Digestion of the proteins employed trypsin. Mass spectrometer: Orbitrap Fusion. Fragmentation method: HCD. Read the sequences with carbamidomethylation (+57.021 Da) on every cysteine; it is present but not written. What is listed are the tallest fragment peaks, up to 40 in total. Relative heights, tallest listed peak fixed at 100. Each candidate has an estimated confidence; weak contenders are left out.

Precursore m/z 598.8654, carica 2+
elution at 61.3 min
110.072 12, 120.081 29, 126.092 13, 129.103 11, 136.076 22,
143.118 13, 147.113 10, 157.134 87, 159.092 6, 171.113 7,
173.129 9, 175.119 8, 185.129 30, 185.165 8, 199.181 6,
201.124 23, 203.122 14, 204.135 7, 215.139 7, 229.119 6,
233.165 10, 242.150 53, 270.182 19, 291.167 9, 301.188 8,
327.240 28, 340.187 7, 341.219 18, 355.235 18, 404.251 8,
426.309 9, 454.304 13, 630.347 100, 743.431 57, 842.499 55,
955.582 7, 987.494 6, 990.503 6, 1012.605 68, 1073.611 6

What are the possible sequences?
- AIGLVIPELSGK	high, 99%

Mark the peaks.
129.103	y1-H2O
143.118	int(IG-CO)
147.113	y1
157.134	a2
171.113	int(IG)
173.129	int(LS-CO)
185.129	b2
201.124	int(LS)
204.135	y2
242.150	b3
270.182	int(GLV)
291.167	y3
327.240	a4
340.187	int(IPE)
355.235	b4
404.251	y4
426.309	a5
454.304	b5
630.347	y6
743.431	y7
842.499	y8
955.582	y9
1012.605	y10

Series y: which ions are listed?
y1, y2, y3, y4, y6, y7, y8, y9 and y10.

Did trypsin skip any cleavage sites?
No missed sites.

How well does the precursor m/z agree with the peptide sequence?
Calculated m/z 598.8661 implies an error of -1.1 ppm.